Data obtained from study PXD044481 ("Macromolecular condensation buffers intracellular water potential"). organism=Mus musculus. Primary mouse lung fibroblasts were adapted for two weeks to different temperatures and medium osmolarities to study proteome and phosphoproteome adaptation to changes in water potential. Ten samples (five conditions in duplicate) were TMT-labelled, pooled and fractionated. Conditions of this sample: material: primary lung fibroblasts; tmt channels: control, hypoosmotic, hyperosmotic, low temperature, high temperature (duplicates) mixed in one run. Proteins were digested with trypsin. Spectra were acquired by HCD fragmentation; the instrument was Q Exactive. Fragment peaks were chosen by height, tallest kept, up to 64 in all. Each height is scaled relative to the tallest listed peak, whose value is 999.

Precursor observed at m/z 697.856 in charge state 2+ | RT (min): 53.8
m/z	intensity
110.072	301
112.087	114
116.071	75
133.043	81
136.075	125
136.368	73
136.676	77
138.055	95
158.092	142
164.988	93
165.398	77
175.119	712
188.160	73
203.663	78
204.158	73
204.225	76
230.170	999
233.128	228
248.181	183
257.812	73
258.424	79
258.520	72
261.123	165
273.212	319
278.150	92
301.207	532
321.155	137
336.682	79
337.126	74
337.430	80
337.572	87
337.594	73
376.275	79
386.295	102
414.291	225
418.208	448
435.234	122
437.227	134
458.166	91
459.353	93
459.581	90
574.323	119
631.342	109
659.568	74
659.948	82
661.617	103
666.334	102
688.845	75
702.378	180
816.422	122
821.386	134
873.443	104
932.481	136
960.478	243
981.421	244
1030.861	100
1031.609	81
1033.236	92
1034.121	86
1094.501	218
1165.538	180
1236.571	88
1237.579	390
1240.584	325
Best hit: (tmt)-AIC(cam)GANGSPYR (high)
PTMs: a TMT 6/10/11-plex tag on the N-terminus and carbamidomethylation on C3; Elemental formula: C56[13C]4H96N17[15N]O18S; Share of listed intensity explained: 60%; Bonds covered: 9 of 10; Protein: Angiogenin (Ang, P21570); Residues: 79-89; Protein's organism: Mus musculus; Stretches of unproven order: P9-Y10
Fragment assignments: 112.087 (R-NH3 immonium), 133.043 (C(cam) immonium), 136.075 (Y immonium), 158.092 (y1-NH3), 175.119 (y1), 230.170 (cleaved tag), 233.128 (PY-CO internal), 261.123 (PY internal), 273.212 (a1), 301.207 (b1), 321.155 (y2-NH3), 386.295 (a2), 414.291 (b2), 418.208 (y3-NH3), 435.234 (y3), 574.323 (b3), 631.342 (b4), 688.845 (precursor-H2O^2), 702.378 (b5), 816.422 (b6), 821.386 (y8), 873.443 (b7), 932.481 (a8), 960.478 (b8), 981.421 (y9), 1094.501 (y10)